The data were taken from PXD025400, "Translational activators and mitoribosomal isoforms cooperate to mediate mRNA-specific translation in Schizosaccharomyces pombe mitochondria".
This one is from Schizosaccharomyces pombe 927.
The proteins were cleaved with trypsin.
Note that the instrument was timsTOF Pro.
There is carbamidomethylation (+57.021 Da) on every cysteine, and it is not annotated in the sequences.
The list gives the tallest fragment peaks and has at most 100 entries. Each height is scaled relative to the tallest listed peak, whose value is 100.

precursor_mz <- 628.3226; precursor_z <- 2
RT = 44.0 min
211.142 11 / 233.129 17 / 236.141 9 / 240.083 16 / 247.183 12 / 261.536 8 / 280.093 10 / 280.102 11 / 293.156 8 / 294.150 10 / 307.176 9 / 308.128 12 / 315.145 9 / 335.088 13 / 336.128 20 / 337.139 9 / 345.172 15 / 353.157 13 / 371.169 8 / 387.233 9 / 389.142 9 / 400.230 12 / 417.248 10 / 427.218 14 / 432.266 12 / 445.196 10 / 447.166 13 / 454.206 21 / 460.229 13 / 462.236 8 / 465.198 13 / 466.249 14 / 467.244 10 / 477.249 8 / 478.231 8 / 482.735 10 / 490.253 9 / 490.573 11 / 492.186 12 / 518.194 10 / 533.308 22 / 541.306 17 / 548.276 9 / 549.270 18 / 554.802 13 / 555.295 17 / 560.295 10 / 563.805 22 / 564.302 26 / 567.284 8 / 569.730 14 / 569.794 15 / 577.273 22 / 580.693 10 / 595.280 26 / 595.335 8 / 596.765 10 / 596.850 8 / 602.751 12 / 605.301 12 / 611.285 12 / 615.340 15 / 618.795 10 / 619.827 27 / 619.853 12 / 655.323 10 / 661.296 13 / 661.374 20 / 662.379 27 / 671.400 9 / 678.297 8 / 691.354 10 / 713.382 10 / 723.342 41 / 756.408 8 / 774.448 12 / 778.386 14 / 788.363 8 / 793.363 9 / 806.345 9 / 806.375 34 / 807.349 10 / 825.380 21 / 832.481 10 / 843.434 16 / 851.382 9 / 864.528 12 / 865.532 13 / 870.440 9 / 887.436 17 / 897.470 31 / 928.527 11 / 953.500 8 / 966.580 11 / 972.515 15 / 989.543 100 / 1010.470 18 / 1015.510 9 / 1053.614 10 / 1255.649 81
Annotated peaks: y3 at 432.266, y4 at 533.308, y5 at 661.374, y6 at 774.448, y8 at 989.543, y9^2 at 563.805, b5 at 595.280, b6 at 723.342, b8 at 1010.470, y8-NH3 at 972.515, y9-H2O^2 at 554.802, y9-NH3^2 at 555.295, b3-H2O at 336.128, b5-H2O at 577.273, b7-H2O at 806.375, precursor at 1255.649, internal-HSQ at 353.157, y9^2 isotope at 564.302
Match: EHSQLQTWVK
Estimated probability: 99%
Modifications: none | Formula: C56H86N16O17 | Precursor error: -4.0 ppm | Share of listed intensity explained: 35% | Protein's organism: Schizosaccharomyces pombe | Precursor neutral mass: 1254.631 Da | Stretches of unproven order: S3-Q4, V9-K10